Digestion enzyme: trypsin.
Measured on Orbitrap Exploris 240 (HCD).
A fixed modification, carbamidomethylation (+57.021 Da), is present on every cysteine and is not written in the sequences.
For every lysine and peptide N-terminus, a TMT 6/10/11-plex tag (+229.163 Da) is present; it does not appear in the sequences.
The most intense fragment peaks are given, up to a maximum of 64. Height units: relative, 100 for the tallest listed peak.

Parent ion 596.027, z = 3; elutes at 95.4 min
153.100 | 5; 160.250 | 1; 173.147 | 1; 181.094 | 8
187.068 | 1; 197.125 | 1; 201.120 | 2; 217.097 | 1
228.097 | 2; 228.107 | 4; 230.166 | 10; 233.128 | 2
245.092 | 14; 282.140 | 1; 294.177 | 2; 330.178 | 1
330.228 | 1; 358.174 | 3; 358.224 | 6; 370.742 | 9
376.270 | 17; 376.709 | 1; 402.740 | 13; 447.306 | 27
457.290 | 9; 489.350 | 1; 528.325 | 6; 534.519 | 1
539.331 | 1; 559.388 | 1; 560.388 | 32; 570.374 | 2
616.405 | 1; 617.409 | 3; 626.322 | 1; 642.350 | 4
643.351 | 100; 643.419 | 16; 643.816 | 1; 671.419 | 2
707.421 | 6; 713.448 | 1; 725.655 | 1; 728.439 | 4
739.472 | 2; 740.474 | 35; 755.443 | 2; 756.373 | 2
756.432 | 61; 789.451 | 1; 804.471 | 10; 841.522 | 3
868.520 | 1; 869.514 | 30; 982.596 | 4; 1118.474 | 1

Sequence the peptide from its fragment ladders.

Since the precursor at m/z 596.027 has charge 3+, its neutral mass is 1785.059 Da.

Reading the y ions from the C-terminus, with water plus a proton (19.018) as the start:
y1 376.270: +357.252 = K(+229.16)
y2 447.306: +71.036 = A
y3 560.388: +113.082 = L/I
y4 707.421: +147.033 = M(+15.99)
y5 804.471: +97.050 = P
From the final y ion to the full peptide (MH+): 981.60 = a gap of unknown composition

Beginning at a proton (1.007), read the b ions from the N-terminus:
b1 358.224: +357.217 = Q with the terminal +229.16
b2 457.290: +99.066 = V
b3 528.325: +71.035 = A
b4 643.351: +115.026 = D
b5 756.432: +113.081 = L/I
b6 869.514: +113.082 = L/I
b7 982.596: +113.082 = L/I

The match is QVADIILPM[Oxidation]LAK (calculated mass 1785.084 Da). These steps cannot tell L from I.

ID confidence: secure
Fragment assignments: 187.068 -> int AD, 217.097 -> int PM[Oxidation]-CO, 230.166 -> whole tag, 245.092 -> int PM[Oxidation], 330.228 -> a1, 358.174 -> int LPM[Oxidation], 358.224 -> b1, 370.742 -> y5-CH4SO++, 376.270 -> y1, 402.740 -> y5++, 447.306 -> y2, 457.290 -> b2, 528.325 -> b3, 560.388 -> y3, 626.322 -> b4-NH3, 643.351 -> b4, 643.419 -> y4-CH4SO, 707.421 -> y4, 728.439 -> a5, 740.474 -> y5-CH4SO, 756.432 -> b5, 804.471 -> y5, 841.522 -> a6, 869.514 -> b6, 982.596 -> b7